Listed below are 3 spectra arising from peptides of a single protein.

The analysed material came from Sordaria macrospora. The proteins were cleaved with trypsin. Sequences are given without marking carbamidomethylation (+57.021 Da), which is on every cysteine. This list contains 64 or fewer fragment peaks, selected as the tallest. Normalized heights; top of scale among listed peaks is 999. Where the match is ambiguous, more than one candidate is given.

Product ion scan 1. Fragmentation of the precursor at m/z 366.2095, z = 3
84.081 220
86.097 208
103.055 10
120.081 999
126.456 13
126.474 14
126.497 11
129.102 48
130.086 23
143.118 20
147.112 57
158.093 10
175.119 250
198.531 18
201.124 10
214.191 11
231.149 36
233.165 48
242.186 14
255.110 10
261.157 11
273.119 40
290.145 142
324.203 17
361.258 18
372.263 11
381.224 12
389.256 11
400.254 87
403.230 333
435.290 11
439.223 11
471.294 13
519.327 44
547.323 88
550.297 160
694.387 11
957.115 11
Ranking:
#1 KLSAFFLDR - 0.99
Interpreted peaks: 84.08 = Imm-K-NH3, 86.10 = Imm-L/I, 120.08 = Imm-F, 158.09 = y1-NH3+, 175.12 = y1+, 201.12 = int LS, 214.19 = a2+, 233.17 = int FL-CO, 242.19 = b2+, 261.16 = int FL, 273.12 = y2-NH3+, 290.15 = y2+, 372.26 = a4+, 400.25 = b4+, 403.23 = y3+, 519.33 = a5+, 547.32 = b5+, 550.30 = y4+, 694.39 = b6+

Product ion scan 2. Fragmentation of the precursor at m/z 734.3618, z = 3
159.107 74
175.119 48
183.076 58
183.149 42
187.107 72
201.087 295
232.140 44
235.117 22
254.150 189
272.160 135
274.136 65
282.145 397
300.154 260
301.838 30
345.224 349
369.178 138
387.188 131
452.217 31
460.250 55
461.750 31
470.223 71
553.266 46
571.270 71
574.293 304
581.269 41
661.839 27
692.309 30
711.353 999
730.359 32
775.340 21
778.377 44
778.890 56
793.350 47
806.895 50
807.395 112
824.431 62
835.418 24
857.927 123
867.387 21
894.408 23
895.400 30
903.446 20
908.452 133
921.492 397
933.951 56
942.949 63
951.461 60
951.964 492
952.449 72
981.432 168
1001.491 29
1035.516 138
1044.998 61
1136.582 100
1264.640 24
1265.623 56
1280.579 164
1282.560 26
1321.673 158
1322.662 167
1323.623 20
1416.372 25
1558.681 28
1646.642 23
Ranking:
#1 (ac)-ASVSTTGPHGQTNPIHNDLGR - 0.99
Interpreted peaks: 175.12 = y1+, 183.08 = b2-H2O+, 187.11 = int SV, 201.09 = b2+, 232.14 = y2+, 235.12 = int PH, 272.16 = a3+, 282.15 = b3-H2O+, 300.15 = b3+, 345.22 = y3+, 369.18 = b4-H2O+, 387.19 = b4+, 460.25 = y4+, 470.22 = b5-H2O+, 571.27 = b6-H2O+, 574.29 = y5+, 711.35 = y6+, 778.38 = y14++, 806.90 = y15++, 824.43 = y7+, 921.49 = y8+, 942.95 = y18-NH3++, 951.46 = y18++, 1035.52 = y9+, 1136.58 = y10+, 1264.64 = y11+, 1280.58 = b13+, 1321.67 = y12+

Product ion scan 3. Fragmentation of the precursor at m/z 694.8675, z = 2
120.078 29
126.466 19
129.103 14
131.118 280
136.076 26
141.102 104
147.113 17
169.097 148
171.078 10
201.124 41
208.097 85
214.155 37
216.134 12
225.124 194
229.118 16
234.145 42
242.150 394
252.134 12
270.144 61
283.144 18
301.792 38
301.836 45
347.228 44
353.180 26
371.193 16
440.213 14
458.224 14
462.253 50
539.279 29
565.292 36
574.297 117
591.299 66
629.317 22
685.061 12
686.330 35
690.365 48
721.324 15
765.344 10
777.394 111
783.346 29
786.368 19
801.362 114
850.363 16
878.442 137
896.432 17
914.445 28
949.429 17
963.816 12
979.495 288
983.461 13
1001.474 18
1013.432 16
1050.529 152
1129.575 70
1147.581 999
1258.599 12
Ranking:
#1 IQPATTSVEDLSK - 0.99
Interpreted peaks: 129.10 = y1-H2O+, 141.10 = int PA-CO, 147.11 = y1+, 169.10 = int PA, 201.12 = int LS, 214.16 = a2+, 216.13 = y2-H2O+, 225.12 = b2-NH3+, 229.12 = int VE, 234.15 = y2+, 242.15 = b2+, 252.13 = int PAT-H2O, 270.14 = int PAT, 347.23 = y3+, 371.19 = int PATT, 458.22 = int PATTS, 462.25 = y4+, 565.29 = y11-H2O++, 574.30 = y11++, 591.30 = y5+, 629.32 = y12-H2O++, 690.37 = y6+, 777.39 = y7+, 878.44 = y8+, 979.50 = y9+, 1050.53 = y10+, 1129.58 = y11-H2O+, 1147.58 = y11+, 1258.60 = y12-NH3+

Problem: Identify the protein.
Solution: UNC-45/Cro1/She4 central domain-containing protein (SMACR_08804, A0A8S8ZGG1).

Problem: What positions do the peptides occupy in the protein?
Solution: ASVSTTGPHGQTNPIHNDLGR (2-22), KLSAFFLDR (114-122), IQPATTSVEDLSK (273-285).

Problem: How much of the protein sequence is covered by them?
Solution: The coverage comes to 43 of 711 residues, or 6%.